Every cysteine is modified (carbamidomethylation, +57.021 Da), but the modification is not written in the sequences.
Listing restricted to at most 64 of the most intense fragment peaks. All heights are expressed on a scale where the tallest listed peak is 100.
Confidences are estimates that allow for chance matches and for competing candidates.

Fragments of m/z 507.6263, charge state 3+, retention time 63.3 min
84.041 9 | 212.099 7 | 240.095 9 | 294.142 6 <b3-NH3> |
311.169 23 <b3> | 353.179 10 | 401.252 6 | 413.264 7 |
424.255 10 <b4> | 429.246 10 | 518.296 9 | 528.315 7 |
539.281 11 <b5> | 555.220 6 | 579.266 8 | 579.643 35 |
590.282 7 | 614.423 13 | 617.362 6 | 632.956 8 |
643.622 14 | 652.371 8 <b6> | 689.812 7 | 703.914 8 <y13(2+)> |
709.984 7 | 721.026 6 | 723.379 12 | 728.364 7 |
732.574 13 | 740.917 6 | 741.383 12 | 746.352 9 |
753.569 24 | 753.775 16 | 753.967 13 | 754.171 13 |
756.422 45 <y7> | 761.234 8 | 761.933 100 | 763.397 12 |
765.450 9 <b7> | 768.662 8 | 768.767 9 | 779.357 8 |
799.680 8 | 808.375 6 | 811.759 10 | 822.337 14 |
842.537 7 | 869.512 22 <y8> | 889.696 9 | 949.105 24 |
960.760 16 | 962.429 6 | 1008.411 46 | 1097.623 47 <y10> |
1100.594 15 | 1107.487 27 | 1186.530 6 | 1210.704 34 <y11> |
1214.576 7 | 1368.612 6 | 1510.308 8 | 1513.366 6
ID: NPVIDILPEQVGVK
Reliability: high
Precursor mass error: -2.6 ppm | Intensity explained: 25% | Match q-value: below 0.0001

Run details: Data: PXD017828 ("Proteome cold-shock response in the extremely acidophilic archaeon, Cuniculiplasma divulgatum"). This sample is of Cuniculiplasma divulgatum origin. Conditions of this sample: strain: S5 (JCM 30642T); material: cells; medium: modified DSMZ medium 88. The peptides result from digestion with trypsin.